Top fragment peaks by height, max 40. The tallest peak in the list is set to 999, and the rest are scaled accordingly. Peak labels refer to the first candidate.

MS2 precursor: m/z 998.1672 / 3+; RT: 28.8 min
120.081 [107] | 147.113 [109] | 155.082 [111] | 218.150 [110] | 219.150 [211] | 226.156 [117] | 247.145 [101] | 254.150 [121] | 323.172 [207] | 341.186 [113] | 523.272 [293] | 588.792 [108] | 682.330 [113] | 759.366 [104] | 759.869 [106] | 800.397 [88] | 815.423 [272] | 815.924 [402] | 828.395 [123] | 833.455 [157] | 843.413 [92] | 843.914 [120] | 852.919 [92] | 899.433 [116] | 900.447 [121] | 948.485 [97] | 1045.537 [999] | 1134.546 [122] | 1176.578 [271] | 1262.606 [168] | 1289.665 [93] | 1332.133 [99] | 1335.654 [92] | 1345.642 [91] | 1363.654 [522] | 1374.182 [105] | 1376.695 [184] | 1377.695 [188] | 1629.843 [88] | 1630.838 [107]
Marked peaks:
- y_9, 1045.537
- b_12, 1363.654
- y_15²⁺ M+1, 815.924
- y_9²⁺, 523.272
- y_15²⁺, 815.423
- y_10, 1176.578
- a_2, 219.150
- y_12 M+1, 1377.695
- y_12, 1376.695
- b_11, 1262.606
- b_7, 833.455
- b_10, 1134.546
- b_17-NH3²⁺, 900.447
- internal-PGV, 254.150
- b_16-H2O²⁺ M+1, 843.914
- b_12²⁺, 682.330
- internal-PGVS, 341.186
- internal-PG, 155.082
- y_2, 218.150
- y_1, 147.113
- y_10²⁺, 588.792
- F immonium, 120.081
- y_15 M+1, 1630.838
- b_14²⁺ M+1, 759.869
- b_14²⁺, 759.366
- b_2, 247.145
- b_8, 948.485
- y_11, 1289.665
- b_16-H2O²⁺, 843.413
- a_12, 1335.654
- b_12-H2O, 1345.642
- y_15, 1629.843
Top candidate: VFDTTLRDGEQTPGVSLMPDQKMDIAK - 99%
Molecular formula: C128H210N34O44S2 | Precursor mass error: +3.9 ppm | Intensity explained: 86% | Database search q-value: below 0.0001 | Protein match: 2-isopropylmalate synthase (leuA, Q6LYC8) | Location: 26-52

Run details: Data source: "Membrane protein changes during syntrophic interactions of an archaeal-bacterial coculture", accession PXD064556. The study's record names Nitratidesulfovibrio vulgaris str. Hildenborough and Methanococcus maripaludis S2. Conditions of this sample: treatment: monoculture; material: whole cells; medium: CCMA medium, anaerobic, 37 °C; time: stationary phase. The digestion used trypsin. The mass spectrometer used was Orbitrap Exploris 480, with HCD as the fragmentation method.